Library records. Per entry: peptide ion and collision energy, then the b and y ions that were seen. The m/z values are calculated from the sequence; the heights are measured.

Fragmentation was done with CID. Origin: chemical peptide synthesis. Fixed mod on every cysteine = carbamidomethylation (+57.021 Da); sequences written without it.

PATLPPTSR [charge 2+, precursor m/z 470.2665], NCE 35
169.097 9 b2
175.119 2 y1
262.151 1 y2
270.145 11 b3
279.156 3 y5(2+)
335.698 1 y6(2+)
363.199 1 y3
383.229 30 b4
386.222 1 y7(2+)
421.740 2 y8(2+)
480.282 1 b5
557.304 100 y5
577.334 1 b6
670.388 10 y6
678.382 1 b7
765.414 1 b8
771.436 25 y7
842.473 3 y8

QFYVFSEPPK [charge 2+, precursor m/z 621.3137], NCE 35
244.166 6 y2
276.134 14 b2
341.218 75 y3
402.219 7 y7(2+)
439.198 9 b3
470.261 13 y4
483.750 2 y8(2+)
538.266 5 b4
557.284 57 y9(2+)
557.293 57 y5
685.334 4 b5
704.361 100 y6
772.366 3 b6
803.430 17 y7
901.409 14 b7
966.493 16 y8
998.462 2 b8
1113.562 21 y9

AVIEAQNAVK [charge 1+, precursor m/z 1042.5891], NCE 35
317.218 1 y3
413.239 11 b4
431.261 24 y4
484.277 19 b5
559.320 15 y5
612.335 9 b6
630.357 67 y6
726.378 27 b7
759.400 23 y7
797.415 100 b8
872.484 26 y8
896.484 32 b9
971.552 1 y9

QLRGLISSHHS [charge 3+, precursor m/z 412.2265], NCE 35
190.587 1 y3(2+)
228.140 1 b4(2+)
234.104 7 y4(2+)
242.150 1 b2
243.109 10 y2
277.620 41 y5(2+)
284.682 11 b5(2+)
334.162 20 y6(2+)
341.224 24 b6(2+)
380.168 11 y3
384.740 10 b7(2+)
390.704 4 y7(2+)
398.251 3 b3
419.214 1 y8(2+)
428.256 1 b8(2+)
455.272 1 b4
467.200 23 y4
496.785 8 b9(2+)
497.265 8 y9(2+)
554.232 100 y5
565.315 15 b10(2+)
568.357 37 b5
667.316 5 y6
681.441 12 b6
768.473 1 b7
837.421 1 y8
855.505 1 b8
992.564 1 b9
993.522 1 y9

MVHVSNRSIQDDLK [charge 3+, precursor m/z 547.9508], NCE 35
188.116 1 y3(2+)
231.116 3 b2
234.125 1 b4(2+)
260.197 36 y2
277.641 1 b5(2+)
366.200 1 y6(2+)
368.175 12 b3
375.224 5 y3
409.716 1 y7(2+)
456.229 2 b8(2+)
467.243 8 b4
490.251 4 y4
512.771 15 b9(2+)
554.276 1 b5
576.801 40 b10(2+)
588.304 23 y10(2+)
618.309 3 y5
634.314 9 b11(2+)
637.839 32 y11(2+)
668.318 2 b6
691.828 100 b12(2+)
706.368 44 y12(2+)
731.393 1 y6
748.370 15 b13(2+)
755.902 9 y13(2+)
818.425 1 y7
824.420 1 b7
911.452 1 b8
974.527 1 y8
1024.536 2 b9
1152.594 2 b10
1175.601 1 y10
1267.621 1 b11
1382.648 1 b12